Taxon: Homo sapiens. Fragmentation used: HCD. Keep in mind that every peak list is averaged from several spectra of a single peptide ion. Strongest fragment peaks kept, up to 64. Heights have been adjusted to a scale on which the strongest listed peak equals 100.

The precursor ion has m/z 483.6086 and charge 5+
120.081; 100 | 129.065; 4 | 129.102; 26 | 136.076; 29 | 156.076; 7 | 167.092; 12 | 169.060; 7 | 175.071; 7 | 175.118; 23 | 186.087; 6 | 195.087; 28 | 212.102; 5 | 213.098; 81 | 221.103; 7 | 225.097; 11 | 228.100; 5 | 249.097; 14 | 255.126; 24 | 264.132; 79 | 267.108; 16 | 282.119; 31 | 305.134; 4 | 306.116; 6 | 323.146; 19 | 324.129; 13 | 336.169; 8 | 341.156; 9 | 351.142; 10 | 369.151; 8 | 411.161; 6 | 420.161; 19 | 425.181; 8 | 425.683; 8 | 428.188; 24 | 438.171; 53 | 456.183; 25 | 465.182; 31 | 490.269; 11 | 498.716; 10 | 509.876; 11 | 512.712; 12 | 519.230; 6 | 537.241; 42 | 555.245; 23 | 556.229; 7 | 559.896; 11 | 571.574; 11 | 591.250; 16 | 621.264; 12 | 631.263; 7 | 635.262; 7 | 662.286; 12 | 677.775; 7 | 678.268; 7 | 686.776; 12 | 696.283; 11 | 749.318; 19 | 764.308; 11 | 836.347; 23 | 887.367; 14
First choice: SGHSSVFGQHESGSGHSSAYSQHG
Conf.: almost certain, 99%
PTMs: none
Molecular formula: C99H140N34O38
Calculated monoisotopic mass: 2413.0068 Da
Backbone bonds with an ion: 14 of 23
Order taken from the database: S1-H3, G8-Q9, H10-E11, S12-H16, H23-G24
Ion assignments:
213.098  y2+
341.156  y3+
428.188  y4+
591.250  y5+
662.286  y6+
749.318  y7+
836.347  y8+
631.263  y13++
764.308  y15++
509.876  y15+++
571.574  y17+++
282.119  b3+
369.151  b4+
456.183  b5+
555.245  b6+
195.087  y2-H2O+
323.146  y3-H2O+
324.129  y3-NH3+
411.161  y4-NH3+
686.776  y14-H2O++
351.142  b4-H2O+
438.171  b5-H2O+
537.241  b6-H2O+
175.071  int. SS
186.087  int. GQ
225.097  int. HS
249.097  int. HE-H2O
267.108  int. HE
120.081  imm(F)
136.076  imm(Y)